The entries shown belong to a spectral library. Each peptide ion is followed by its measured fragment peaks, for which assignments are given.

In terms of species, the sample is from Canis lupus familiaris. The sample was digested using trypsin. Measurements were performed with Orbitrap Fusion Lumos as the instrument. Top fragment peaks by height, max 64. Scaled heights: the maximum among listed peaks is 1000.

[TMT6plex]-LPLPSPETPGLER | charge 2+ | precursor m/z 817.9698
147.9786 [324]
153.5995 [17]
155.0817 [26] [int. PG]
167.1544 [16]
173.1498 [46]
175.1192 [158] [y1]
176.1599 [25]
183.1495 [74] [int. PL-CO]
185.0923 [24] [int. PS]
186.1534 [31]
193.7603 [21]
211.1449 [44] [int. PL]
226.1190 [25]
227.1030 [52] [int. PE]
229.1861 [23]
230.1705 [1000] [intact tag]
238.2339 [21]
266.3919 [18]
268.1651 [20] [int. PGL]
283.3541 [19]
310.1407 [41] [int. PET-H2O]
315.2599 [467] [a1]
328.1513 [48] [int. PET]
343.2548 [632] [b1]
365.8217 [20]
376.2760 [35]
396.3157 [26]
397.2098 [40] [int. PGLE]
399.0651 [19]
411.1890 [23] [int. PSPE]
440.3082 [87] [b2]
464.2071 [20]
511.2874 [29]
512.2350 [27] [int. PSPET]
525.3968 [48] [a3]
533.9217 [25]
541.7827 [29] [y10^2]
553.3923 [172] [b3]
554.2952 [52] [y5-NH3]
558.3527 [24]
571.3207 [71] [y5]
628.3419 [46]
668.3860 [22]
669.6366 [21]
672.3698 [126] [y6]
722.3703 [26]
737.4752 [29] [b5]
809.4662 [82]
898.4631 [131] [y8]
963.5706 [30] [b7]
968.4996 [23]
985.5003 [25] [y9]
1039.5265 [48]
1082.5499 [261] [y10]
1248.6600 [31]
1274.6699 [29] [y12-H2O]
1276.6655 [34]
1292.6858 [281] [y12]
1293.6876 [874]
1406.7732 [82]
1460.7844 [38]
1463.8008 [46]
1477.8005 [55]
1480.8142 [111]
Posterior probability: 99%